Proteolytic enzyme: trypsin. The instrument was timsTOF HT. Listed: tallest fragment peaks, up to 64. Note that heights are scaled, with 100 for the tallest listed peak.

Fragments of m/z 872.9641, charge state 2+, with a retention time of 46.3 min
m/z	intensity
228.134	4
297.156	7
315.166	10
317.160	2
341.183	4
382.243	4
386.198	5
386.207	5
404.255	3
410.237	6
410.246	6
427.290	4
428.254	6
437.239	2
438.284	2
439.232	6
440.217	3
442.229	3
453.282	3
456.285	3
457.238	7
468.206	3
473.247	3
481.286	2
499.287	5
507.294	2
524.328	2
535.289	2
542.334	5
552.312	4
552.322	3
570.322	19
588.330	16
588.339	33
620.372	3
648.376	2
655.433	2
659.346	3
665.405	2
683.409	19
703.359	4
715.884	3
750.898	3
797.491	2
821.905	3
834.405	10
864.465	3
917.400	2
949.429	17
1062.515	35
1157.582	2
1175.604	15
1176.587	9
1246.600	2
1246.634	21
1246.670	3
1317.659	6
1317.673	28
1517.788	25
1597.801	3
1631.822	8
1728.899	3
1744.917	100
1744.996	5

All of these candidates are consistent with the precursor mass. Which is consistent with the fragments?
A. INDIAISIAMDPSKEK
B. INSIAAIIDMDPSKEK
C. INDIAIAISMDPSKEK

INSIAAIIDMDPSKEK, candidate B. The b and y ions that match come to 8 for A, 20 for B and 8 for C.

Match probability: 0.99
Matched peaks: b2 (228.13); b3-H2O (297.16); b3 (315.17); y3 (404.26); b4-H2O (410.24); b4 (428.25); int(PSKE) (442.23); b5-H2O (481.29); b5 (499.29); b6-H2O (552.31); b6 (570.32); y5 (588.34); y12++ (659.35); b7-H2O (665.41); b7 (683.41); y6 (703.36); y13++ (715.88); y14-NH3++ (750.90); y7 (834.41); p-NH3++ (864.47); y8 (949.43); y9 (1062.52); b11 (1157.58); y10 (1175.60); y11 (1246.63); y12 (1317.67); y14 (1517.79); y15 (1631.82); p (1744.92)